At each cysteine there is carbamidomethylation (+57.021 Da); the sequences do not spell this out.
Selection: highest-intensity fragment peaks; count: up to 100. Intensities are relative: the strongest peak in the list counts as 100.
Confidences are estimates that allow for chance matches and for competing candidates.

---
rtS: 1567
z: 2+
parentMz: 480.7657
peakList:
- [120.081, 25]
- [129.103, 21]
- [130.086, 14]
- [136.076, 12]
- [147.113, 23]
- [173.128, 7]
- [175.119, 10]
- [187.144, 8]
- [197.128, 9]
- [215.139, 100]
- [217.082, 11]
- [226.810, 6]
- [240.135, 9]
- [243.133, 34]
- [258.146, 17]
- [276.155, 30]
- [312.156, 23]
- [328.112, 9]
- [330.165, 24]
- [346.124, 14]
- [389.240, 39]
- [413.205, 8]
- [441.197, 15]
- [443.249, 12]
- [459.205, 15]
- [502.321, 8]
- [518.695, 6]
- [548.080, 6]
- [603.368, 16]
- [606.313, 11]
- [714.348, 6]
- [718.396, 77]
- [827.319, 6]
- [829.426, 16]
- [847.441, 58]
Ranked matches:
  LEDTILEK | 0.99
Modifications: none
Chemical formula: C42H73N9O16
Monoisotopic mass: 959.5175 Da
Intensity explained: 78%
Backbone bonds with an ion: 7 of 7
Organism: Olea europaea
Measured neutral mass: 959.517 Da
Identified fragments: {"215.139": "a2", "718.396": "y6", "847.441": "y7", "389.240": "y3", "243.133": "b2", "276.155": "y2", "330.165": "a3", "147.113": "y1", "129.103": "y1-H2O", "258.146": "y2-H2O", "603.368": "y5", "829.426": "y7-H2O", "441.197": "b4-H2O", "459.205": "b4", "130.086": "y1-NH3", "346.124": "EDT internal", "443.249": "DTIL internal", "217.082": "DT internal", "328.112": "EDT-H2O internal", "502.321": "y4"}

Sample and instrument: Species sampled: Olea europaea subsp. europaea. Conditioned medium centrifuged, filtered (0.45/0.22 µm), lyophilized, TCA/acetone precipitated (or loaded directly), S-Trap trypsin digestion, C18 StageTip cleanup; nanoLC on 50 cm C18, 90 min gradient, Orbitrap Exploris 240 positive DDA top20 HCD. Recorded for this sample: strain: cultivar Galega vulgar, embryogenic line; material: conditioned culture medium (secretome). Digestion: trypsin. The mass spectrometer used for acquisition was Orbitrap Exploris 240.